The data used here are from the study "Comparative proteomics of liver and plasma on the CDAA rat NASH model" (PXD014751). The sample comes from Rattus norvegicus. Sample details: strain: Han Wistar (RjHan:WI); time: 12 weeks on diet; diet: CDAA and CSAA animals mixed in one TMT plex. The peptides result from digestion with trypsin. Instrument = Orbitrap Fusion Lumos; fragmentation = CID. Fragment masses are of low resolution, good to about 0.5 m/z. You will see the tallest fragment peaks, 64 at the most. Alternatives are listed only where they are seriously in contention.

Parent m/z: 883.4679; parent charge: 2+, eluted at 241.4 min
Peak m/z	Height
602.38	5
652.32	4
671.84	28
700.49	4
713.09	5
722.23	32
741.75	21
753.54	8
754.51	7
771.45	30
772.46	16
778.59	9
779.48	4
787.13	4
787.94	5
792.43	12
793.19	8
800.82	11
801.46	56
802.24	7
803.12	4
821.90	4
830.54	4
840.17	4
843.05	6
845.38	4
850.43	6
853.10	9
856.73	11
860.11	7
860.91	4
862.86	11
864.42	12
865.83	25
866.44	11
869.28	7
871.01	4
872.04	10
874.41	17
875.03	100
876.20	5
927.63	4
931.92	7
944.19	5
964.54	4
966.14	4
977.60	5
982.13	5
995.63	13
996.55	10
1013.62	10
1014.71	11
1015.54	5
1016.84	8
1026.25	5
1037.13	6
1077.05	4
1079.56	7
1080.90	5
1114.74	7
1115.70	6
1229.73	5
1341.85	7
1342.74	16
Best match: [TMT6plex]-GWQAVIETNLTGTF (tentative, 55%)
Observed mass: 1764.921 Da
Assignments: b5 771.45 | precursor-18^2 874.41 | b5+i 772.46 | y9 or b7-18 995.63 | y8-18 864.42 | a6 856.73 | b6-18 866.44 | b7 1013.62 | y7 or b5-18 753.54 | b8 1114.74 | b10 1341.85 | b8+i 1115.70 | y9-18 977.60 | y6 652.32